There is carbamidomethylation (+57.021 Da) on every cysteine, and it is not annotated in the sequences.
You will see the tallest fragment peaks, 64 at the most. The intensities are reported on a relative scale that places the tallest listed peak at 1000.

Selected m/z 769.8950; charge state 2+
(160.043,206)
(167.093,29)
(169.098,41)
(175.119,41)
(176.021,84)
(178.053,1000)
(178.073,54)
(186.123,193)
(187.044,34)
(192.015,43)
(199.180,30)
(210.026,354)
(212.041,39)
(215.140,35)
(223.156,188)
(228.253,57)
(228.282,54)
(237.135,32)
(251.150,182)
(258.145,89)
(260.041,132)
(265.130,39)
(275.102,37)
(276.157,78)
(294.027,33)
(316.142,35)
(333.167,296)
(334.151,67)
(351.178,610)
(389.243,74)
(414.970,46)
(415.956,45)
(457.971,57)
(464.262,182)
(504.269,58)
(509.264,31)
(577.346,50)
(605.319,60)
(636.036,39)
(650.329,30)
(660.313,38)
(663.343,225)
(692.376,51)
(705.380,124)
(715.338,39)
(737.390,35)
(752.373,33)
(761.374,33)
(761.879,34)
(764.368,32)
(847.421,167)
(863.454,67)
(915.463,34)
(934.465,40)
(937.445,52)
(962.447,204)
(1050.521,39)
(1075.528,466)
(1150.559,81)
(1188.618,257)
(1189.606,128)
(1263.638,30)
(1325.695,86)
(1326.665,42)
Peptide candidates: {"NVHILDGNATDLEK": "99%"}
Chemical formula: C65H107N19O24; Precursor error: +1.2 ppm; Order not fixed by the main ion series: N1-V2, G7-N8, E13-K14
Assignments: y2 (276.157); y3 (389.243); y4 (504.269); y5 (605.319); y8 (847.421); y9 (962.447); y10 (1075.528); y11 (1188.618); y12 (1325.695); y12^2+ (663.343); b3 (351.178); b4 (464.262); b5 (577.346); b6 (692.376); b8 (863.454); b11 (1150.559); b12 (1263.638); y2-H2O (258.145); b3-H2O (333.167); b3-NH3 (334.151); b10-H2O^2+ (509.264); a2 (186.123); int. HI-CO (223.156); int. VH (237.135); int. HI (251.150)

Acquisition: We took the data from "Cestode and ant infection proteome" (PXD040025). Sample origin: Temnothorax nylanderi. The protease here was trypsin. MS/MS on Q Exactive HF, fragmentation by HCD.